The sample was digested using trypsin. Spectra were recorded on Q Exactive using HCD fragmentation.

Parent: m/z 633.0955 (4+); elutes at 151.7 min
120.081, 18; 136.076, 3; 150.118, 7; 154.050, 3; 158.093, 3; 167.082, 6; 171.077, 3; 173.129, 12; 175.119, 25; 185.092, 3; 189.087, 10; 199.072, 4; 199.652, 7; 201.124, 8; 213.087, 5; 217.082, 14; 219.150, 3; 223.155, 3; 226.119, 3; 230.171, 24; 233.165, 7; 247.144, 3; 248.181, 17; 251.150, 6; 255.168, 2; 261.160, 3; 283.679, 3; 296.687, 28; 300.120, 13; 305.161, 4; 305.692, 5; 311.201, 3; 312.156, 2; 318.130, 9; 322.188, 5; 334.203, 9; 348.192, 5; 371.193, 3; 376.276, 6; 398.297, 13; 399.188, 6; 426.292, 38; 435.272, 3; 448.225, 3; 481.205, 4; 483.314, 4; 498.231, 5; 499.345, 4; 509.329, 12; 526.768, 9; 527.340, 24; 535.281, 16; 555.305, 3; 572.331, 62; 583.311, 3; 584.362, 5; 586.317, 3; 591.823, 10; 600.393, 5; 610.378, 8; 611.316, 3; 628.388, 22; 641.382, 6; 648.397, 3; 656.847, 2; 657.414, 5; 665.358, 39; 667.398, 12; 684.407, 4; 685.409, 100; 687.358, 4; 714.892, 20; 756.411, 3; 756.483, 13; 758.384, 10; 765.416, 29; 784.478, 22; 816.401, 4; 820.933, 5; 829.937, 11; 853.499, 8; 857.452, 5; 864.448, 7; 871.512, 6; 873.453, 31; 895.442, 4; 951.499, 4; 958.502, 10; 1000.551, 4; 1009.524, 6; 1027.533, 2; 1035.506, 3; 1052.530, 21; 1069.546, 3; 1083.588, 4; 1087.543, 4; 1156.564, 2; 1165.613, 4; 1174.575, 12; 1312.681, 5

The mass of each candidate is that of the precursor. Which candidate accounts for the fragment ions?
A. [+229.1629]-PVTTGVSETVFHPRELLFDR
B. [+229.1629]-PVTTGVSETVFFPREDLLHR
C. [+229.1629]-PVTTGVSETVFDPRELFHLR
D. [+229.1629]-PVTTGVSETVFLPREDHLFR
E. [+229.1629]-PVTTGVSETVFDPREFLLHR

D
Compare the matched b and y ions: 16 for A, 16 for B, 17 for C, 22 for D and 16 for E.

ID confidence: 99%
Peak assignments: 120.081: immonium F; 158.093: y(1)-NH3; 173.129: int. VT-CO; 175.119: y(1); 189.087: int. SE-CO; 199.072: int. SE-H2O; 201.124: int. VT; 217.082: int. SE; 219.150: int. VF-CO; 223.155: int. HL-CO; 230.171: whole tag; 233.165: int. FL-CO; 247.144: int. VF; 251.150: int. HL; 261.160: int. FL; 300.120: int. SET-H2O; 305.161: y(2)-NH3; 318.130: int. SET; 322.188: y(2); 348.192: int. TVF; 398.297: a(2); 426.292: b(2); 435.272: y(3); 498.231: int. PRED; 499.345: a(3); 509.329: b(3)-H2O; 526.768: y(8)-NH3²⁺; 527.340: b(3); 535.281: y(8)²⁺; 555.305: y(4)-NH3; 572.331: y(4); 583.311: y(9)-NH3²⁺; 591.823: y(9)²⁺; 600.393: a(4); 610.378: b(4)-H2O; 628.388: b(4); 656.847: y(10)-NH3²⁺; 657.414: a(5); 665.358: y(10)²⁺; 667.398: b(5)-H2O; 685.409: b(5); 687.358: y(5); 714.892: y(11)²⁺; 756.411: y(12)-H2O²⁺; 756.483: a(6); 765.416: y(12)²⁺; 784.478: b(6); 816.401: y(6); 820.933: y(13)-H2O²⁺; 829.937: y(13)²⁺; 853.499: b(7)-H2O; 864.448: y(14)-H2O²⁺; 871.512: b(7); 873.453: y(14)²⁺; 951.499: y(16)²⁺; 1000.551: b(8); 1069.546: y(8); 1083.588: b(9)-H2O; 1165.613: y(9)-NH3; 1312.681: y(10)-NH3